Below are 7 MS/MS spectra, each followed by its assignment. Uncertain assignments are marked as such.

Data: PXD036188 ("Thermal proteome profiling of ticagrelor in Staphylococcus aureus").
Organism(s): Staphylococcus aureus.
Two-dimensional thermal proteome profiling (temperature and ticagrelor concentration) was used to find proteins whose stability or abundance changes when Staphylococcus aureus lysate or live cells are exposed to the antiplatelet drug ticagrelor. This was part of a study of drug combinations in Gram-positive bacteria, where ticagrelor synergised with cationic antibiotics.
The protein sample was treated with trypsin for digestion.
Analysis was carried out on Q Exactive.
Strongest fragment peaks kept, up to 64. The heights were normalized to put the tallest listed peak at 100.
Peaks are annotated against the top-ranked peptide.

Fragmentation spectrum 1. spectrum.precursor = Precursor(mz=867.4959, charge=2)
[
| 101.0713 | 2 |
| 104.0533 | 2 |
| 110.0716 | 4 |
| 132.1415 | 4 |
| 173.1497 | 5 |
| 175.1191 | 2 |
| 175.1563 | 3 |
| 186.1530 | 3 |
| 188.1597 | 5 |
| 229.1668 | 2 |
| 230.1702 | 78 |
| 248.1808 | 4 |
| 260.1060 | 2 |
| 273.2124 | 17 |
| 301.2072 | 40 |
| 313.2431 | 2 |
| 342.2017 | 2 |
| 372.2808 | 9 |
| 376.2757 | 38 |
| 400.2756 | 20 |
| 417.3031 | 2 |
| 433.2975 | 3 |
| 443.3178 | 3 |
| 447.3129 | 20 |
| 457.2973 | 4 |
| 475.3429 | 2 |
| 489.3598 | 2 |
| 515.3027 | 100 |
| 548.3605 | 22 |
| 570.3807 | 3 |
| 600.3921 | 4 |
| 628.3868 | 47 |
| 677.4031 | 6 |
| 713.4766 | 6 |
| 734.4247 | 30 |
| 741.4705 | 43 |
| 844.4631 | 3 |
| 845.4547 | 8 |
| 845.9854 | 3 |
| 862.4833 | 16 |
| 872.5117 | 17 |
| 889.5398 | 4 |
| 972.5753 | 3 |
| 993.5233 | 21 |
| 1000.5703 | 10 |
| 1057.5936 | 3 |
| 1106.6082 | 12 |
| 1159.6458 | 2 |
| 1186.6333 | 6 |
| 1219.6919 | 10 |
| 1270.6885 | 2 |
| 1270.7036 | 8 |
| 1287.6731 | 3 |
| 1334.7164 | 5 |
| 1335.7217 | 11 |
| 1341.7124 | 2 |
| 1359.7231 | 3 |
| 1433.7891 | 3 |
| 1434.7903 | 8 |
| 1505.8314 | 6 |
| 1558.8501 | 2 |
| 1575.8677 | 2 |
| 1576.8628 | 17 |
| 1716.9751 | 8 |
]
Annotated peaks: 515.3027 [b3] | 230.1702 [cleaved tag] | 628.3868 [b4] | 741.4705 [b5] | 301.2072 [b1] | 376.2757 [y1] | 734.4247 [y5] | 548.3605 [y3] | 993.5233 [y7] | 400.2756 [b2] | 447.3129 [y2] | 273.2124 [a1] | 872.5117 [b6] | 862.4833 [y6] | 1106.6082 [y8] | 1219.6919 [y9] | 1000.5703 [b7] | 372.2808 [a2] | 845.4547 [y6-17] | 677.4031 [y4] | 1186.6333 [b9] | 713.4766 [a5] | 1334.7164 [y10] | 600.3921 [a4] | 1057.5936 [b8] | 1433.7891 [y11] | 972.5753 [a7] | 1287.6731 [b10] | 342.2017 [DLL internal] | 260.1060 [MQ internal] | 101.0713 [imm. Q] | 104.0533 [imm. M]
Peptide: (tmt)-AVDLLMQGETAK(tmt)
ID confidence: 0.99
Other candidates: none
Chemical formula: C70[13C]8H134N16[15N]2O23S
Explained intensity: 82%
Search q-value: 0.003
From protein: ATP-dependent 6-phosphofructokinase (pfkA, P65694)

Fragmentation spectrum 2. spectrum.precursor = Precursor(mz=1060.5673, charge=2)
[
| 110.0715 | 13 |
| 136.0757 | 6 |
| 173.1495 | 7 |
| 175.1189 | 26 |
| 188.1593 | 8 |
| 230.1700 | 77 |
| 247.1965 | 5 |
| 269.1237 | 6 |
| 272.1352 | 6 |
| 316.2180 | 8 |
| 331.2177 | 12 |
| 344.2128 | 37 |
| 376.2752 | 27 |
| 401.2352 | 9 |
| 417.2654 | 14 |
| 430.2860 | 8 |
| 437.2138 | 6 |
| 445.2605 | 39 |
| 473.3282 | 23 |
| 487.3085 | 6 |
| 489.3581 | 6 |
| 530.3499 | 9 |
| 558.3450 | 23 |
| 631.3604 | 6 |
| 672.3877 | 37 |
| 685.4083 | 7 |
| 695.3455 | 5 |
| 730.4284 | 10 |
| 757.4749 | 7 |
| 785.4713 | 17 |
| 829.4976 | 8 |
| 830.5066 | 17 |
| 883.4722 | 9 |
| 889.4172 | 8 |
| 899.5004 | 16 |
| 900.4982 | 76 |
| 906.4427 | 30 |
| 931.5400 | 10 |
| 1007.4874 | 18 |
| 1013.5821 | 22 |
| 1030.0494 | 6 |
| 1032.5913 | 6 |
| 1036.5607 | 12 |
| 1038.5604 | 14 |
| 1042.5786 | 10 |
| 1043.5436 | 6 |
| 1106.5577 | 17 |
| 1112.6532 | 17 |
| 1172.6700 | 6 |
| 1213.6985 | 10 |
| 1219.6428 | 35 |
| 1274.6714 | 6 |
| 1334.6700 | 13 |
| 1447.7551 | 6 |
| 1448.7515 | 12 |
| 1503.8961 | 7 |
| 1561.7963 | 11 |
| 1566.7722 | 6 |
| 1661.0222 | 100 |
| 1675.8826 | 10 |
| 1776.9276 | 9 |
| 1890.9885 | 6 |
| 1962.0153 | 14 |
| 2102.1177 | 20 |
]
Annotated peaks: 230.1700 [cleaved tag] | 900.4982 [b6] | 445.2605 [b2] | 344.2128 [b1] | 672.3877 [b4] | 1219.6428 [y11] | 906.4427 [y8] | 175.1189 [y1] | 558.3450 [b3] | 1013.5821 [b7] | 1007.4874 [y9] | 1112.6532 [b8] | 785.4713 [b5] | 1106.5577 [y10] | 417.2654 [a2] | 1334.6700 [y12] | 1448.7515 [y13+i] | 1561.7963 [y14] | 1213.6985 [b9] | 530.3499 [a3] | 883.4722 [b6-17] | 316.2180 [a1] | 889.4172 [y8-17] | 757.4749 [a5] | 136.0757 [imm. Y] | 272.1352 [y2-17] | 269.1237 [PNG internal] | 1447.7551 [y13] | 695.3455 [y6]
Peptide: (tmt)-NTLNLDIVTPNGSVYNR selected as M+1
ID confidence: 0.99
Other candidates: none
Chemical formula: C89[13C]4H152N25[15N]O30
Explained intensity: 58%
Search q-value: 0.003
From protein: ATP synthase epsilon chain (atpC, P63664)

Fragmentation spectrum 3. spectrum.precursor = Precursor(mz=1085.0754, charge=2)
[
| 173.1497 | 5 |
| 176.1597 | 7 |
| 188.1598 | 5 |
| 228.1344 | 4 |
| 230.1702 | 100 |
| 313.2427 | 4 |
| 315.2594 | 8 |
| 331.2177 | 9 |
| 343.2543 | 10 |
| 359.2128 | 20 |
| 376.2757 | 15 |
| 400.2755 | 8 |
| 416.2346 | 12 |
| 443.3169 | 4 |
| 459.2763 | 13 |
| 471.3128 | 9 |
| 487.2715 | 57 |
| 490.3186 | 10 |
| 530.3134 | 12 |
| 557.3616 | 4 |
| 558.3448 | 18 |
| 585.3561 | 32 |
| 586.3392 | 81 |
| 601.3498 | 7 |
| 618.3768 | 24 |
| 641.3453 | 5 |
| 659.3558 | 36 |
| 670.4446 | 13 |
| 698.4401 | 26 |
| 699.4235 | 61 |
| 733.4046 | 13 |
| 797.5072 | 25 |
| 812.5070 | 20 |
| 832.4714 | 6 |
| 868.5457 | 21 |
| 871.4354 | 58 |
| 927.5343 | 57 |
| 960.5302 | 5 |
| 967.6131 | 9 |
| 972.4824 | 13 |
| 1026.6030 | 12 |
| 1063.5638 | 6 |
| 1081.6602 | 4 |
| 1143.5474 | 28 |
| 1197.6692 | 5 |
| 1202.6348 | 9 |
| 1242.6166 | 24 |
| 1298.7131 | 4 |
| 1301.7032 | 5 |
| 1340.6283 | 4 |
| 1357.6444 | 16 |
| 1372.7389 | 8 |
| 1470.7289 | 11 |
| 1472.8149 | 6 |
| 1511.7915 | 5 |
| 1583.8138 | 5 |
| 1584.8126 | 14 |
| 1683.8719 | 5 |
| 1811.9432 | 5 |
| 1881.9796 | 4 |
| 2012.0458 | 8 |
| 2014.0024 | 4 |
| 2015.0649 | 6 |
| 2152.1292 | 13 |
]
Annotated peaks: 230.1702 [cleaved tag] | 586.3392 [b4] | 699.4235 [b5] | 871.4354 [y6] | 927.5343 [b7] | 487.2715 [b3] | 659.3558 [y4] | 1143.5474 [y9] | 1242.6166 [y10] | 359.2128 [b1] | 812.5070 [b6] | 558.3448 [a4] | 1357.6444 [y11] | 376.2757 [y1] | 459.2763 [a3] | 972.4824 [y7] | 530.3134 [y3] | 1026.6030 [b8] | 416.2346 [b2] | 1470.7289 [y12] | 331.2177 [a1] | 641.3453 [y4-18] | 1583.8138 [y13] | 1197.6692 [b10] | 228.1344 [GAV internal] | 1298.7131 [b11] | 1340.6283 [y11-17]
Peptide: (tmt)-EGAVIIDVGNTPDED(-h2o)GK(tmt)
ID confidence: 0.85
Other candidates: none
Chemical formula: C88[13C]8H155N21[15N]2O33
Explained intensity: 66%
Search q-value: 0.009
From protein: Bifunctional protein FolD (folD, A0A0U1MIC9)

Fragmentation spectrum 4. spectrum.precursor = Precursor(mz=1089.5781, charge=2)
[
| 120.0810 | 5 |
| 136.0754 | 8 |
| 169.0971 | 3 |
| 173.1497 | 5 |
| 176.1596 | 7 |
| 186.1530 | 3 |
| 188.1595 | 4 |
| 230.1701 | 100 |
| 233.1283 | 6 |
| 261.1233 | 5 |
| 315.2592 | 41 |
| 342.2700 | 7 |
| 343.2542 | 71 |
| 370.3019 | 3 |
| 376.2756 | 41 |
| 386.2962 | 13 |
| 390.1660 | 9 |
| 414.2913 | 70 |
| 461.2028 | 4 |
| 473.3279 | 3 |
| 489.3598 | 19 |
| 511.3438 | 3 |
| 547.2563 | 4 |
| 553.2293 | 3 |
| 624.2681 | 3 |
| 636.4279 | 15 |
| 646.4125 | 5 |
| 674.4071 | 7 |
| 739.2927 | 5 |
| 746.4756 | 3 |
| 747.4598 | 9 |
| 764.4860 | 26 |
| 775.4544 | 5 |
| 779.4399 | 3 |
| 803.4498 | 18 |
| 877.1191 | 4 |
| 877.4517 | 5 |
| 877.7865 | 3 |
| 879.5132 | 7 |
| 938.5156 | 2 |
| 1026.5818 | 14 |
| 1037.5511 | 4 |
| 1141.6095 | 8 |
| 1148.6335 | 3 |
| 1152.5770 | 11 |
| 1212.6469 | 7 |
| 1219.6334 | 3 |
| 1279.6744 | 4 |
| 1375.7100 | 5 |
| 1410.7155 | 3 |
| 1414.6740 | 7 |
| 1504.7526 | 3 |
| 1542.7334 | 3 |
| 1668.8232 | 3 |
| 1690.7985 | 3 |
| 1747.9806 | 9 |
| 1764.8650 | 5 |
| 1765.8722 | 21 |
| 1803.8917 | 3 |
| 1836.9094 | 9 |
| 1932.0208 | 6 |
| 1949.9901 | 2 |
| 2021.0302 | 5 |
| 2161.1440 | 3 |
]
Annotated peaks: 230.1701 [cleaved tag] | 343.2542 [b1] | 414.2913 [b2] | 376.2756 [y1] | 315.2592 [a1] | 764.4860 [y4] | 489.3598 [y2] | 803.4498 [b5] | 636.4279 [y3] | 1026.5818 [y6] | 386.2962 [a2] | 1152.5770 [b8] | 747.4598 [y4-17] | 390.1660 [PYE internal] | 1141.6095 [y7] | 136.0754 [imm. Y] | 1212.6469 [y8] | 879.5132 [y5] | 674.4071 [b4] | 1414.6740 [b10] | 233.1283 [PY-28 internal] | 261.1233 [PY internal] | 1764.8650 [y12] | 646.4125 [a4] | 775.4544 [a5] | 120.0810 [imm. F] | 1375.7100 [y9] | 739.2927 [PYEYAD internal] | 1037.5511 [b7] | 461.2028 [APYE internal] | 553.2293 [PYEY internal] | 746.4756 [y4-18] | 624.2681 [PYEYA internal] | 511.3438 [b3] | 169.0971 [AP internal] | 1504.7526 [y10] | 1542.7334 [b11]
Peptide: (tmt)-IAPYEYADFDQFLK(tmt)
ID confidence: 0.99
Other candidates: none
Chemical formula: C99[13C]8H154N18[15N]2O28
Explained intensity: 81%
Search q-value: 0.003
From protein: Putative TrmH family tRNA/rRNA methyltransferase (SAV0531, Q99W72)

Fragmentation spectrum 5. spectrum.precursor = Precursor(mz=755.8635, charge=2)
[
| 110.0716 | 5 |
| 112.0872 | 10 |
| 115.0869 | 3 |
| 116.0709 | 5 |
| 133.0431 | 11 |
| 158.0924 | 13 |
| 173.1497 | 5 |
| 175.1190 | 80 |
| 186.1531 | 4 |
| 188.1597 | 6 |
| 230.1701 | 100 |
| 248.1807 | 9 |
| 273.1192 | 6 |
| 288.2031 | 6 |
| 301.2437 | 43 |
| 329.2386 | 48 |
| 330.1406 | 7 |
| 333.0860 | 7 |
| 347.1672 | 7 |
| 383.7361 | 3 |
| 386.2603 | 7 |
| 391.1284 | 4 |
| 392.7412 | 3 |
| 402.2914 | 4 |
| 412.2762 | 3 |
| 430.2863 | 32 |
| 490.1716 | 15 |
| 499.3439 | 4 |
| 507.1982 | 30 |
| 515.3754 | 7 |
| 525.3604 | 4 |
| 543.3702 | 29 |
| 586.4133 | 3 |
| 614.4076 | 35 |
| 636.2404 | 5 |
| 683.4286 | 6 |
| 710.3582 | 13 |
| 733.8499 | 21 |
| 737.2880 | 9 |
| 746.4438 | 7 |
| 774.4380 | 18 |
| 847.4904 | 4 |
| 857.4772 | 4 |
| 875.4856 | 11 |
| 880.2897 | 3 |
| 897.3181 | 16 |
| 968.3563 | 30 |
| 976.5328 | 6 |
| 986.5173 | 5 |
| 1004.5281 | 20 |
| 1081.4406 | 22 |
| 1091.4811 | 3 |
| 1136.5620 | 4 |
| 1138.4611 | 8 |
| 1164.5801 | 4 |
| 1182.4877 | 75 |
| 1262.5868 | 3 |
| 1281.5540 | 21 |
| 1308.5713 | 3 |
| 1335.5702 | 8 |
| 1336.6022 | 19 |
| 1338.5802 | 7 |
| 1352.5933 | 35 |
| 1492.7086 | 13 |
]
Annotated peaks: 230.1701 [cleaved tag] | 175.1190 [y1] | 1182.4877 [y10] | 329.2386 [b1] | 301.2437 [a1] | 614.4076 [b4] | 430.2863 [b2] | 507.1982 [y4] | 968.3563 [y8] | 543.3702 [b3] | 1081.4406 [y9] | 1004.5281 [b7] | 1336.6022 [b10] | 774.4380 [b5] | 897.3181 [y7] | 490.1716 [y4-17] | 158.0924 [y1-17] | 875.4856 [b6] | 133.0431 [imm. C(cam)] | 112.0872 [imm. R-17] | 737.2880 [y6] | 330.1406 [y3-17] | 746.4438 [a5] | 333.0860 [C(cam)GD internal] | 515.3754 [a3] | 347.1672 [y3] | 976.5328 [a7] | 273.1192 [y2-17] | 636.2404 [y5] | 986.5173 [b7-18] | 525.3604 [b3-18] | 847.4904 [a6] | 402.2914 [a2] | 391.1284 [C(cam)TE internal] | 857.4772 [b6-18] | 412.2762 [b2-18] | 880.2897 [y7-17] | 586.4133 [a4]
Peptide: (tmt)-VTLAC(cam)TEC(cam)GDR
ID confidence: 0.99
Other candidates: none
Chemical formula: C57[13C]4H104N17[15N]O22S2
Explained intensity: 78%
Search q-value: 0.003

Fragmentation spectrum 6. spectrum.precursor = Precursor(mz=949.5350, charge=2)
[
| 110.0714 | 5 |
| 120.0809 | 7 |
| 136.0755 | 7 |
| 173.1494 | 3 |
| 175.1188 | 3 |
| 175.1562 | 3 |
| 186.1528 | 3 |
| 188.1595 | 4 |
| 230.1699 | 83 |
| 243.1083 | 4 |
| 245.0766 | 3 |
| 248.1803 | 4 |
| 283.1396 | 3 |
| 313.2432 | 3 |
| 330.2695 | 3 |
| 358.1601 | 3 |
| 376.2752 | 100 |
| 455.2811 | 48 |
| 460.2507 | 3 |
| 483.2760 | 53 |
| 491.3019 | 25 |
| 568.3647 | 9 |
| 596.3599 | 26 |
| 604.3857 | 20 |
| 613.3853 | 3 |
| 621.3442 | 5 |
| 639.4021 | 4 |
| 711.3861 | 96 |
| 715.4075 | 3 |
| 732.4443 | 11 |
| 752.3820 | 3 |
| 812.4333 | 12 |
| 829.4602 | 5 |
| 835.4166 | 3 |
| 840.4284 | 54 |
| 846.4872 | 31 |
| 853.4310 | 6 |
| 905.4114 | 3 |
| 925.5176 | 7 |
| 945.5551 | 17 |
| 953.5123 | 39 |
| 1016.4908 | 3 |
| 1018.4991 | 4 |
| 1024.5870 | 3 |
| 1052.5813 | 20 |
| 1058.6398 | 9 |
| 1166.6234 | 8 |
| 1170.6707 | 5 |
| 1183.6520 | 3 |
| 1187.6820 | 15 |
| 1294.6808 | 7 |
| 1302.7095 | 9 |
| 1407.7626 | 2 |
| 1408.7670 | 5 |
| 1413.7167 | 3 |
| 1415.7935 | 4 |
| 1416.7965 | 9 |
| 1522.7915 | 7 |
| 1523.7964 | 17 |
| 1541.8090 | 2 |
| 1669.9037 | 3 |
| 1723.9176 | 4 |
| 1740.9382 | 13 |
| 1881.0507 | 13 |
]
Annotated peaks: 376.2752 [y1] | 711.3861 [b5] | 230.1699 [cleaved tag] | 840.4284 [b6] | 483.2760 [b3] | 455.2811 [a3] | 953.5123 [b7] | 846.4872 [y5] | 596.3599 [b4] | 491.3019 [y2] | 1052.5813 [b8] | 604.3857 [y3] | 945.5551 [y6] | 1187.6820 [y8] | 812.4333 [a6] | 732.4443 [y4] | 568.3647 [a4] | 1058.6398 [y7] | 1302.7095 [y9] | 1166.6234 [b9] | 925.5176 [a7] | 1294.6808 [b10] | 1522.7915 [b12] | 829.4602 [y5-17] | 1415.7935 [y10] | 243.1083 [NQ internal] | 358.1601 [IDE internal] | 1024.5870 [a8] | 245.0766 [DE internal] | 1407.7626 [b11]
Peptide: (tmt)-N(-nh3)GVIDELVNQLDK(tmt)
ID confidence: 0.70
Other candidates: none

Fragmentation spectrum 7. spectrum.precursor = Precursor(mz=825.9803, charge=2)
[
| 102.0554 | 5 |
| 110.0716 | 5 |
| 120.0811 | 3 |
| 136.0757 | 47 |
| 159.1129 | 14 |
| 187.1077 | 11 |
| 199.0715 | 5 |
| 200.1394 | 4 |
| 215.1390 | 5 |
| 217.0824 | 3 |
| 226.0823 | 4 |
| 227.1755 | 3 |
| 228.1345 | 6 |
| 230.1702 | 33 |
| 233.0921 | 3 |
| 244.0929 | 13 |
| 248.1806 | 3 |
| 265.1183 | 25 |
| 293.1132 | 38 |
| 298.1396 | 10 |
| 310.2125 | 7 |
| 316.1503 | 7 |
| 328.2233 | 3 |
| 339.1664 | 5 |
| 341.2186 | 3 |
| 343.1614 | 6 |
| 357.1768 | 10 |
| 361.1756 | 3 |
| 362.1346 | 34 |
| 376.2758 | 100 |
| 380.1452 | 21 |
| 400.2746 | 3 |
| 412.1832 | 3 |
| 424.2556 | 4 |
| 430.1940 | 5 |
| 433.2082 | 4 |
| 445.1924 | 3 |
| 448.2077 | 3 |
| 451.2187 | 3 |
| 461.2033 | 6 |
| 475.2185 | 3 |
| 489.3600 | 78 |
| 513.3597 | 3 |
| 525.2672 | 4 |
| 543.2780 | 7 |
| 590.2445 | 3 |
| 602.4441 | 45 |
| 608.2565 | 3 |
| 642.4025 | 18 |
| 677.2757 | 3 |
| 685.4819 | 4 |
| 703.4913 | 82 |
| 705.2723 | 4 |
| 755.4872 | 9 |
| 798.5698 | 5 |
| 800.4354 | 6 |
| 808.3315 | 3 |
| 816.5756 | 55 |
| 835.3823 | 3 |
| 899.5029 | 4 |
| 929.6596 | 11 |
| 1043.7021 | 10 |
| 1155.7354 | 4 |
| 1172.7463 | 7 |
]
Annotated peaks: 376.2758 [y1] | 703.4913 [y4] | 489.3600 [y2] | 816.5756 [y5] | 136.0757 [imm. Y] | 602.4441 [y3] | 293.1132 [b2] | 362.1346 [b3-18] | 230.1702 [cleaved tag] | 265.1183 [a2] | 380.1452 [b3] | 159.1129 [SV-28 internal] | 244.0929 [EN internal] | 929.6596 [y6] | 187.1077 [SV internal] | 357.1768 [ENL internal] | 1043.7021 [y7] | 298.1396 [ESV-18 internal] | 1172.7463 [y8] | 310.2125 [LLT-18 internal] | 316.1503 [ESV internal] | 228.1345 [NL internal] | 343.1614 [VEN internal] | 461.2033 [b4-18] | 430.1940 [SVEN internal] | 798.5698 [y5-18] | 102.0554 [imm. E] | 339.1664 [ENL-18 internal] | 199.0715 [ES-18 internal] | 215.1390 [LT internal] | 200.1394 [NL-28 internal] | 226.0823 [EN-18 internal] | 705.2723 [b6-17] | 685.4819 [y4-18] | 341.2186 [NLL internal] | 608.2565 [b5] | 835.3823 [b7] | 445.1924 [ESVE internal] | 217.0824 [ES internal] | 590.2445 [b5-18] | 328.2233 [LLT internal] | 227.1755 [LL internal]
Peptide: YESVENLLTLIK(tmt)
ID confidence: 0.99
Other candidates: none
Chemical formula: C73[13C]4H128N15[15N]O23
Explained intensity: 88%
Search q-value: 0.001
From protein: Glutamyl-tRNA(Gln) amidotransferase subunit A (gatA, Q9RF07)